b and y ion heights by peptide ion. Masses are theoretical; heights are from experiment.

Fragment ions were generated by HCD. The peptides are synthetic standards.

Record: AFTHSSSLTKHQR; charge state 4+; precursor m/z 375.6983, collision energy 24
```
175.119=26 [y1]
220.622=11 [y3(2+)]
303.178=13 [y2]
335.193=6 [y5(2+)]
391.735=8 [y6(2+)]
394.211=32 [y10(3+)]
427.893=100 [y11(3+)]
440.236=25 [y3]
476.916=70 [y12(3+)]
478.767=22 [y8(2+)]
522.283=52 [y9(2+)]
568.331=13 [y4]
590.813=28 [y10(2+)]
```

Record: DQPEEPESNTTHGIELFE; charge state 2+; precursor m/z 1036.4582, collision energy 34
```
148.060=12 [y1]
244.093=100 [b2]
295.129=63 [y2]
341.146=9 [b3]
408.213=5 [y3]
470.188=16 [b4]
537.255=4 [y4]
599.231=12 [b5]
737.346=10 [y13(2+)]
844.420=32 [y7]
914.915=43 [y16(2+)]
945.468=8 [y8]
1046.515=9 [y9]
1160.558=11 [y10]
1247.590=13 [y11]
1473.686=55 [y13]
```

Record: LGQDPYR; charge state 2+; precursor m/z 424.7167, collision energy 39
```
171.113=7 [b2]
175.119=37 [y1]
338.182=6 [y2]
435.235=100 [y3]
550.262=5 [y4]
678.321=5 [y5]
735.342=21 [y6]
```

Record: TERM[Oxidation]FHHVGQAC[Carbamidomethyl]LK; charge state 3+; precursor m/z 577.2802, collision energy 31
```
147.113=56 [y1]
260.197=13 [y2]
409.684=8 [b6(2+)]
456.740=73 [y8(2+)]
478.214=59 [b7(2+)]
527.748=20 [b8(2+)]
619.323=10 [y5]
620.288=17 [b10(2+)]
655.807=25 [b11(2+)]
672.321=8 [y11(2+)]
676.345=100 [y6]
735.822=28 [b12(2+)]
775.413=58 [y7]
818.361=59 [b6]
912.472=12 [y8]
```

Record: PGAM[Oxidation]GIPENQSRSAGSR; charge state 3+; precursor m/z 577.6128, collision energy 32
```
155.081=10 [b2]
175.119=2 [y1]
226.119=14 [b3]
373.154=9 [b4]
424.720=1 [y8(2+)]
430.175=4 [b5]
477.242=2 [y5]
481.742=11 [y9(2+)]
543.260=12 [b6]
546.263=2 [y10(2+)]
594.789=100 [y11(2+)]
651.331=8 [y12(2+)]
671.314=1 [b13(2+)]
679.842=34 [y13(2+)]
753.360=11 [y14(2+)]
769.355=2 [b8]
788.878=8 [y15(2+)]
817.389=23 [y16(2+)]
883.398=2 [b9]
```

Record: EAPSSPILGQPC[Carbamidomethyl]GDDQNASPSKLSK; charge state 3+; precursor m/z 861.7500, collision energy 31
```
147.113=5 [y1]
201.087=7 [b2]
234.145=8 [y2]
298.140=2 [b3]
330.208=2 [y6(2+)]
347.229=9 [y3]
472.204=2 [b5]
475.324=2 [y4]
562.356=2 [y5]
587.807=2 [y11(2+)]
659.409=33 [y6]
673.831=2 [y13(2+)]
682.341=2 [b7]
746.441=21 [y7]
753.846=6 [y14(2+)]
802.373=100 [y15(2+)]
817.478=11 [y8]
894.913=31 [y17(2+)]
931.521=9 [y9]
951.455=31 [y18(2+)]
1007.997=6 [y19(2+)]
1056.523=62 [y20(2+)]
1059.579=7 [y10]
1100.039=12 [y21(2+)]
1143.555=10 [y22(2+)]
1174.606=7 [y11]
1192.082=11 [y23(2+)]
1289.633=3 [y12]
1346.655=8 [y13]
1506.685=2 [y14]
1603.738=32 [y15]
1788.818=3 [y17]
```

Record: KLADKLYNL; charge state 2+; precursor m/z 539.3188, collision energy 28
```
132.102=9 [y1]
242.186=14 [b2]
246.145=39 [y2]
313.223=5 [b3]
409.208=8 [y3]
416.750=7 [b7(2+)]
428.250=29 [b4]
473.771=37 [b8(2+)]
522.292=11 [y4]
556.345=7 [b5]
650.387=9 [y5]
669.429=15 [b6]
765.414=12 [y6]
832.493=37 [b7]
836.451=100 [y7]
946.536=16 [b8]
949.535=62 [y8]
```

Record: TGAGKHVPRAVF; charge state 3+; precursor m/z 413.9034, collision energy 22
```
159.076=27 [b2]
166.086=24 [y1]
208.119=1 [b5(2+)]
230.114=4 [b3]
265.155=1 [y2]
276.648=19 [b6(2+)]
287.135=1 [b4]
295.176=21 [y5(2+)]
326.182=61 [b7(2+)]
344.711=9 [y6(2+)]
374.709=1 [b8(2+)]
413.240=14 [y7(2+)]
415.230=5 [b5]
452.759=1 [b9(2+)]
477.288=2 [y8(2+)]
488.278=5 [b10(2+)]
492.293=1 [y4]
505.798=16 [y9(2+)]
537.812=36 [b11(2+)]
541.317=57 [y10(2+)]
552.289=27 [b6]
569.828=84 [y11(2+)]
589.346=100 [y5]
651.357=4 [b7]
688.414=7 [y6]
825.473=4 [y7]
```

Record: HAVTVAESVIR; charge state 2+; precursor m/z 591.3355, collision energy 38
```
175.119=24 [y1]
209.103=100 [b2]
288.203=3 [y2]
290.166=40 [b6(2+)]
308.172=13 [b3]
387.271=2 [y3]
409.219=4 [b4]
474.303=18 [y4]
508.288=2 [b5]
579.325=1 [b6]
603.346=4 [y5]
674.383=17 [y6]
708.367=1 [b7]
773.452=13 [y7]
795.400=1 [b8]
874.499=38 [y8]
894.468=1 [b9]
973.568=54 [y9]
1044.605=37 [y10]
```